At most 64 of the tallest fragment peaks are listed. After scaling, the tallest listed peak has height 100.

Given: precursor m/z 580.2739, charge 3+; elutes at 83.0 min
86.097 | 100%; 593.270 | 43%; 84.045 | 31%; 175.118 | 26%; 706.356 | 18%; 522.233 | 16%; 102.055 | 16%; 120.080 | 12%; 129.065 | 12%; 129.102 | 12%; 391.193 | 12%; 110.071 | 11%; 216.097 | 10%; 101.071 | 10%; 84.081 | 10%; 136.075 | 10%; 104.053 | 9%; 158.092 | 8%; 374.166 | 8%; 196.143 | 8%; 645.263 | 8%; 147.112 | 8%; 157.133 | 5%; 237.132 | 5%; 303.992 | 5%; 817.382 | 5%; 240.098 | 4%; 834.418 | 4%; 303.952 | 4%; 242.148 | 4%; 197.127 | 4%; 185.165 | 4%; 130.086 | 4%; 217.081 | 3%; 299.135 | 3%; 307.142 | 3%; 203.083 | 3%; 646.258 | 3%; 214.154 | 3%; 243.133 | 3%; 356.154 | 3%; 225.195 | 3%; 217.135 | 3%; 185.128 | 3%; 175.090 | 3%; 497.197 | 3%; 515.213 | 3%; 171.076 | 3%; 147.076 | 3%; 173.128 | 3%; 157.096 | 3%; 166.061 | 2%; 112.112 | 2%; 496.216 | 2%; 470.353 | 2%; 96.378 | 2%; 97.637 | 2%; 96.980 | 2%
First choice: TNTGSAMLEQIAMSER - almost certain
Mods: none; Precursor error: -1.6 ppm; Intensity explained: 70%; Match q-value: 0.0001; Protein: Synapsin II (SYN2, A0ABI7WQI1); Location: 342-357; Taxon: Felis catus; Precursor neutral mass: 1737.800 Da; Order not shown by the fragments: T1-N2, T3-G4, S5-E9, S14-E15
Annotation: 84.045 immonium E-H2O; 86.097 immonium L/I; 101.071 immonium Q; 102.055 immonium E; 104.053 immonium M; 157.133 internal IA-CO; 158.092 y1-NH3; 175.090 internal AM-CO; 175.118 y1; 185.128 internal IA; 203.083 internal AM; 214.154 internal QI-CO; 216.097 b2; 217.081 internal SE; 242.148 internal QI; 243.133 internal LE; 299.135 b3-H2O; 356.154 b4-H2O; 374.166 b4; 391.193 y3; 515.213 b6-NH3; 522.233 y4; 593.270 y5; 645.263 b7-H2O; 706.356 y6; 817.382 y7-NH3; 834.418 y7

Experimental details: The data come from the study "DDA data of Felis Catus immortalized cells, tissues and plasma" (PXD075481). The sample was obtained from Felis catus. Sample details: material: brain tissue; health: healthy. The protease used was trypsin. MS/MS on Q Exactive HF, fragmentation by HCD.